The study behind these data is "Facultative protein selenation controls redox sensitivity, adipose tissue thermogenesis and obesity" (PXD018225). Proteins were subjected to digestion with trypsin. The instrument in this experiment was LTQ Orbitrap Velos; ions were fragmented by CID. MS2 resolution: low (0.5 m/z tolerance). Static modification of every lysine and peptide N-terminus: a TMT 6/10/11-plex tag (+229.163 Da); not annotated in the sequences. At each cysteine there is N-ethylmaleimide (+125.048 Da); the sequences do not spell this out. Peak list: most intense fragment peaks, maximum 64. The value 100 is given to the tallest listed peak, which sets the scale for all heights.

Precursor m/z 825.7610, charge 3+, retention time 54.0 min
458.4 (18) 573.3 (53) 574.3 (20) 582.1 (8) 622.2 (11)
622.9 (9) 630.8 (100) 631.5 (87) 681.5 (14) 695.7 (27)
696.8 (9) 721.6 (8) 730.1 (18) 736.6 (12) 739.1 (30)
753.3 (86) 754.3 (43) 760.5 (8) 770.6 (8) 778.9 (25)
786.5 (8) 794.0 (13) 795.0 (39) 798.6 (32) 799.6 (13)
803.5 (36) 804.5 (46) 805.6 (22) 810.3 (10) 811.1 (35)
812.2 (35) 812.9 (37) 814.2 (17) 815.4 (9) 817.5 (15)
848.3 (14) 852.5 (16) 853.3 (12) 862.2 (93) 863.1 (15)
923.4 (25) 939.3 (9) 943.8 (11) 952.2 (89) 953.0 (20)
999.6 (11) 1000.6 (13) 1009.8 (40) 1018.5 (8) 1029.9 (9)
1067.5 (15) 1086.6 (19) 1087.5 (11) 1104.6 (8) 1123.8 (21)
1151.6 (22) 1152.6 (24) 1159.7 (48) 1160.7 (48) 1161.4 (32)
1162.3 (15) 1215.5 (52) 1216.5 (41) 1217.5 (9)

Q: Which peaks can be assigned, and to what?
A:
b2: 458.4
b3 or b6++: 573.3
y4-NH3: 582.1
b7++: 630.8
b8++: 695.7
b9-H2O++: 730.1
b9++: 739.1
y6: 753.3
y6 iso1: 754.3
y7: 852.5
b11++: 862.2
b13++: 939.3
y14++: 952.2
y8: 999.6
y15++: 1009.8
y9: 1086.6
y9 iso1: 1087.5
y10: 1215.5
y10 iso1: 1216.5

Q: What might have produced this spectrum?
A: LDDKNTDESFVPGYNFR (99%)

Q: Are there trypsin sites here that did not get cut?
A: Cleavage did not occur after K4; the total is 1.